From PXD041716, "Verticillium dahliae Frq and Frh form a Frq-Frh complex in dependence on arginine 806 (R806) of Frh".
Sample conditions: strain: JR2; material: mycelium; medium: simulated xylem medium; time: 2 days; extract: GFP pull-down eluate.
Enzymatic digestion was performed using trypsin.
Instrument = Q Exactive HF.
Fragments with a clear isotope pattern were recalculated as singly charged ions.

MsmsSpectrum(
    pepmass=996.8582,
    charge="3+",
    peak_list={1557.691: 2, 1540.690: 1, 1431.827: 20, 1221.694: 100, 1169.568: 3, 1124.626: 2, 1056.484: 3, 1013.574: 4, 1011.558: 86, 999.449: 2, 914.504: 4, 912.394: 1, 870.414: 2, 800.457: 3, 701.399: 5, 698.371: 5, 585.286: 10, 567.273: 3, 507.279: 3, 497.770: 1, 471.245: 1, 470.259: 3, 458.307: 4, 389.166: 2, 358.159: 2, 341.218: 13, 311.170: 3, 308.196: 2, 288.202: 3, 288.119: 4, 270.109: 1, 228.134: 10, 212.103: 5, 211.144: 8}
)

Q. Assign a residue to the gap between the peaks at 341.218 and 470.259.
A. Here the gap is 129.041, a match for glutamate (E) with its residue mass of 129.043.

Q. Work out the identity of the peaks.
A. y2 = 288.202, y4 = 458.307, y6 = 701.399, y7 = 800.457, y8 = 914.504, y9 = 1011.558, y10 = 1124.626, y11 = 1221.694, y13 = 1431.827, b2 = 228.134, b3 = 341.218, b4 = 470.259, b5 = 585.286, b6 = 698.371, b8 = 870.414, b9 = 999.449, b10 = 1056.484, b11 = 1169.568, y9-NH3²⁺ = 497.770, b5-H2O = 567.273, b15-NH3 = 1540.690, PI internal = 211.144, PN internal = 212.103, TAD-H2O internal = 270.109, TAD internal = 288.119, PIP internal = 308.196, PNV internal = 311.170, IED internal = 358.159, TADT internal = 389.166, LIED internal = 471.245

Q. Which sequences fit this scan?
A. NLIEDIGDEGITADTPIPIPNVNEAVLR (confidence 99%)

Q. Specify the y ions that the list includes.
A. y2, y4, y6, y7, y8, y9, y10, y11 and y13.

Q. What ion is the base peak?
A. The peak at m/z 1221.694 belongs to y11, i.e. the last 11 residues (PIPNVNEAVLR), charge 1+.